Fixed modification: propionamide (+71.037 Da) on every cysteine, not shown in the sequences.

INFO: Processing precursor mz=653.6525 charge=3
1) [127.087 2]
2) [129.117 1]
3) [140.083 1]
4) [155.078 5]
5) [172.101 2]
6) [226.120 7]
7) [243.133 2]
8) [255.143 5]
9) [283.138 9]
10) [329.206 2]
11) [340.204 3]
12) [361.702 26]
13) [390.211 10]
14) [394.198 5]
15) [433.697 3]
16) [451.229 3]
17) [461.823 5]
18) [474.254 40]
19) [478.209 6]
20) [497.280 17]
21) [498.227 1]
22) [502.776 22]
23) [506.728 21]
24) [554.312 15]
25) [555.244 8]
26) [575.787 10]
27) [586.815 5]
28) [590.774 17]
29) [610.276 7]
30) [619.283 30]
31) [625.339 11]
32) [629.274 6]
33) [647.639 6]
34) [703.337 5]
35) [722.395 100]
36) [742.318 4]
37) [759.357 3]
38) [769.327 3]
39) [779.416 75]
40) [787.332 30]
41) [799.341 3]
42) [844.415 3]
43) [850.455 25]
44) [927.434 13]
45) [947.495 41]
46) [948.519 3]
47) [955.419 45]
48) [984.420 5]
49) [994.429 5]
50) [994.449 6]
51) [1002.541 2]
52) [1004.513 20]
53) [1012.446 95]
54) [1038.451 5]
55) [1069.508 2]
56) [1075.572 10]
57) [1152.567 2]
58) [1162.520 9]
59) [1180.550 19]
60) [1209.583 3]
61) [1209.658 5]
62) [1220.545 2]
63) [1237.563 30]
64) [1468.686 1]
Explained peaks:
y5: 497.280
y6 +G: 554.312
y7 +A: 625.339
y8 +P: 722.395
y8²⁺: 361.702
y9 +G: 779.416
y9²⁺: 390.211
y10 +A: 850.455
y11 +P: 947.495
y11²⁺: 474.254
y12 +G: 1004.513
y12²⁺: 502.776
y13 +A: 1075.572
y14²⁺ +P: 586.815
b6: 629.274
b8 +TG: 787.332
b10 +PA: 955.419
b10²⁺: 478.209
b11 +G: 1012.446
b11²⁺: 506.728
b12²⁺ +P: 555.244
b13 +A: 1180.550
b13²⁺: 590.774
b14 +G: 1237.563
b14²⁺: 619.283
b16²⁺ +PA: 703.337
y2-NH3: 255.143
b8-H2O: 769.327
b9-H2O²⁺: 433.697
b11-H2O: 994.429
b13-H2O: 1162.520
b14-NH3: 1220.545
b14-H2O²⁺: 610.276
a10: 927.434
parent-H2O³⁺: 647.639
internal-GPA: 226.120
internal-PAGPAG: 451.229
Best hit: NGDRGETGPAGPAGPAGPAGPR
Estimated probability: 99%
Other contenders: -
Modifications: none
Error: +0.1 ppm
Matched intensity: 89%
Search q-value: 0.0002
Species: Dicentrarchus labrax
Measured neutral mass: 1957.936 Da
Stretches of unproven order: N1-E6, T7-G8, P18-R22

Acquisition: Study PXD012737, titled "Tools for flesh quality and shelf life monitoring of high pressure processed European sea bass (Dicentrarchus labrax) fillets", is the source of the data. Taxon: Dicentrarchus labrax. Recorded for this sample: run type: pooled QC. The proteins were cleaved with trypsin. The instrument was TripleTOF 5600.